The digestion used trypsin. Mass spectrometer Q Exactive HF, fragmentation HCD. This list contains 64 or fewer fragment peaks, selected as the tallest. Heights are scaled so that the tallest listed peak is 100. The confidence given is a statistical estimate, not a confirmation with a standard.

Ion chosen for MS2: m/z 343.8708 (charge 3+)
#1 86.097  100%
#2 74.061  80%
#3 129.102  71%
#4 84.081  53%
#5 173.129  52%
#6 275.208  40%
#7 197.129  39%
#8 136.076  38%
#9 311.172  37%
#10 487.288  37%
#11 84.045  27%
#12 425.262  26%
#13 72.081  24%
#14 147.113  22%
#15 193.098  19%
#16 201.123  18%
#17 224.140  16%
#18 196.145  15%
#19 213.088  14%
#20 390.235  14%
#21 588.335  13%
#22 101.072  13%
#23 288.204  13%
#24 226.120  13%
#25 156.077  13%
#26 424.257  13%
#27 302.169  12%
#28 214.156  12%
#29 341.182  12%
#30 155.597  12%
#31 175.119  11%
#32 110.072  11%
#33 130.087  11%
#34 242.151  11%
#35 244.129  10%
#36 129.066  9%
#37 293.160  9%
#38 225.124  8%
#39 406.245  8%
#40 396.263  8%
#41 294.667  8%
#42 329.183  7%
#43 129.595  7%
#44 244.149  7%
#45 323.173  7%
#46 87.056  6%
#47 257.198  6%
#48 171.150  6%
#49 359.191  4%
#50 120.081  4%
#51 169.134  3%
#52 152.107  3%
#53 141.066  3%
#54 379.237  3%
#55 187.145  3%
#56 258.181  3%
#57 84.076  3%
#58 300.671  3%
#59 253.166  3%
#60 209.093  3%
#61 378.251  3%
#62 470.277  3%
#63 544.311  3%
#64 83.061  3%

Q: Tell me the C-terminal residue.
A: K = lysine.

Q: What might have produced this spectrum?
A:
* QLSLTPDKK: 0.99

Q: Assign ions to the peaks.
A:
74.061	y1(2+)
84.045	imm(Q-NH3)
84.081	imm(K-NH3)
86.097	imm(L/I)
101.072	a1
129.102	y1-H2O
129.595	y2-NH3(2+)
130.087	y1-NH3
147.113	y1
173.129	LS-CO internal
201.123	LS internal
213.088	PD internal
214.156	a2
224.140	b2-H2O
225.124	b2-NH3
242.151	b2
244.129	DK internal
244.149	y4(2+)
257.198	y2-H2O
258.181	y2-NH3
275.208	y2
302.169	SLT internal
311.172	b3-H2O
329.183	b3
341.182	PDK internal
390.235	y3
424.257	b4-H2O
487.288	y4
588.335	y5

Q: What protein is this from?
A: Acyl carrier protein 1, chloroplastic (ACP1, P11829), residues 71 to 79.

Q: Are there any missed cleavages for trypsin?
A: n = 1; after K8.

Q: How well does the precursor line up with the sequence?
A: +3.8 ppm, based on a calculated m/z of 343.8695.

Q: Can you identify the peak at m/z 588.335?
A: m/z: 588.335 | Ion: y5 | Description: the last 5 residues (TPDKK), charge 1+